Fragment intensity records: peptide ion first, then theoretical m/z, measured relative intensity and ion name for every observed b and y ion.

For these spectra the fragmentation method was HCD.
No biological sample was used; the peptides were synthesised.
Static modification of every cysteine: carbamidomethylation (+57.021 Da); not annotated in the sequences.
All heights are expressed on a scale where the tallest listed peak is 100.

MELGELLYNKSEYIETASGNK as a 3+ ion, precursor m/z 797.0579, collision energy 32
147.113,11% "y1"
261.090,100% "b2"
261.156,32% "y2"
318.177,12% "y3"
374.174,13% "b3"
405.209,28% "y4"
476.246,14% "y5"
560.238,6% "b5"
577.294,38% "y6"
663.830,4% "y12(2+)"
673.323,5% "b6"
706.337,46% "y7"
802.384,18% "y14(2+)"
819.421,23% "y8"
858.926,23% "y15(2+)"
915.468,22% "y16(2+)"
982.484,29% "y9"
1008.500,31% "y18(2+)"
1065.042,32% "y19(2+)"
1111.527,14% "y10"
1129.563,5% "y20(2+)"
1198.559,32% "y11"
1326.654,6% "y12"
1440.697,13% "y13"

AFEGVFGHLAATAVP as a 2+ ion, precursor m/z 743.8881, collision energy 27
116.071,100% "y1"
215.139,21% "y2"
219.113,12% "b2"
286.176,1% "y3"
348.155,6% "b3"
387.224,1% "y4"
405.177,3% "b4"
479.743,2% "b9(2+)"
504.245,8% "b5"
515.261,15% "b10(2+)"
550.780,19% "b11(2+)"
601.304,40% "b12(2+)"
636.822,18% "b13(2+)"
651.314,4% "b6"
686.356,2% "b14(2+)"
845.394,5% "b8"
958.478,10% "b9"
1029.515,16% "b10"
1100.552,18% "b11"
1139.621,1% "y12"
1201.600,11% "b12"
1272.637,51% "b13"
1371.706,44% "b14"

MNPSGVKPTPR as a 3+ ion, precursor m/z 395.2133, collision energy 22
175.119,1% "y1"
235.640,2% "y4(2+)"
246.091,14% "b2"
272.172,1% "y2"
299.687,1% "y5(2+)"
343.143,1% "b3"
349.221,1% "y6(2+)"
373.219,1% "y3"
377.732,2% "y7(2+)"
421.248,6% "y8(2+)"
430.175,1% "b4"
469.775,100% "y9(2+)"
470.272,58% "y4"
487.197,1% "b5"
526.796,26% "y10(2+)"
586.265,1% "b6"
598.367,1% "y5"
697.436,1% "y6"
754.457,1% "y7"
841.489,1% "y8"

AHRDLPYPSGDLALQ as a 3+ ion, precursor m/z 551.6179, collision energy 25
147.076,75% "y1"
209.103,2% "b2"
260.160,23% "y2"
345.688,5% "b6(2+)"
365.204,2% "b3"
427.219,4% "b7(2+)"
475.746,2% "b8(2+)"
593.315,10% "b5"
605.286,40% "b11(2+)"
661.828,48% "b12(2+)"
690.368,2% "b6"
697.347,100% "b13(2+)"
753.889,28% "b14(2+)"
800.415,5% "y8"
853.432,31% "b7"
1209.565,4% "b11"
1393.686,3% "b13"

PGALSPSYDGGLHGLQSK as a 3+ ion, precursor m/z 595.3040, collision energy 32
147.113,50% "y1"
155.081,52% "b2"
226.119,75% "b3"
234.145,18% "y2"
335.188,10% "y6(2+)"
339.203,26% "b4"
362.203,6% "y3"
426.235,19% "b5"
448.751,14% "y9(2+)"
532.309,24% "y5"
587.796,20% "y11(2+)"
610.320,8% "b7"
631.312,11% "y12(2+)"
669.368,23% "y6"
679.839,100% "y13(2+)"
723.355,50% "y14(2+)"
815.415,13% "y16(2+)"
819.400,8% "b17(2+)"
896.495,22% "y9"
1011.522,23% "y10"
1261.617,11% "y12"
1358.670,7% "y13"

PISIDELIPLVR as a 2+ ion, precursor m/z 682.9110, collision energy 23
175.119,10% "y1"
211.144,63% "b2"
274.187,2% "y2"
298.176,29% "b3"
387.271,2% "y3"
411.260,18% "b4"
477.785,1% "y8(2+)"
484.324,100% "y4"
526.287,22% "b5"
577.843,3% "y10(2+)"
597.408,32% "y5"
634.385,4% "y11(2+)"
655.330,13% "b6"
710.492,21% "y6"
768.414,18% "b7"
839.535,18% "y7"
881.498,26% "b8"
954.562,34% "y8"
978.551,1% "b9"
1067.646,11% "y9"
1091.635,1% "b10"
1154.678,64% "y10"
1190.703,3% "b11"
1267.762,3% "y11"

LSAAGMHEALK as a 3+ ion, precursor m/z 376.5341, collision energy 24
147.113,26% "y1"
201.123,20% "b2"
260.197,6% "y2"
272.160,1% "b3"
299.171,8% "y5(2+)"
331.234,9% "y3"
343.198,1% "b4"
364.692,6% "y6(2+)"
393.202,40% "y7(2+)"
399.184,1% "b8(2+)"
428.721,98% "y8(2+)"
434.703,1% "b9(2+)"
460.277,13% "y4"
464.239,75% "y9(2+)"
507.755,100% "y10(2+)"
597.336,28% "y5"
728.376,8% "y6"
785.397,46% "y7"
856.435,38% "y8"
868.398,9% "b9"
927.472,1% "y9"

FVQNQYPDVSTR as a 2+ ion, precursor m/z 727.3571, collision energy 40
175.119,80% "y1"
247.144,12% "b2"
363.199,22% "y3"
375.203,9% "b3"
462.267,82% "y4"
577.294,12% "y5"
674.347,100% "y6"
837.410,45% "y7"
965.469,15% "y8"
1079.512,30% "y9"
1207.570,7% "y10"

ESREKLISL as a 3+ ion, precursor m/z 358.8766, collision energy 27
132.102,100% "y1"
219.134,35% "y2"
372.206,18% "b6(2+)"
428.748,6% "b7(2+)"
472.264,9% "b8(2+)"
502.226,9% "b4"
630.321,18% "b5"
743.405,22% "b6"

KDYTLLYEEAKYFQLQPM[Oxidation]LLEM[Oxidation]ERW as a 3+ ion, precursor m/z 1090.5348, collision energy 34
205.097,37% "y1"
244.129,83% "b2"
361.198,49% "y2"
407.193,52% "b3"
508.240,25% "b4"
618.791,18% "y9(2+)"
621.324,92% "b5"
637.276,38% "y4"
734.408,100% "b6"
766.319,47% "y5"
879.403,54% "y6"
897.472,65% "b7"
992.487,45% "y7"
1026.514,40% "b8"
1139.522,22% "y8"
1139.559,22% "b18(2+)"
1155.557,40% "b9"
1226.594,36% "b10"
1236.575,96% "y9"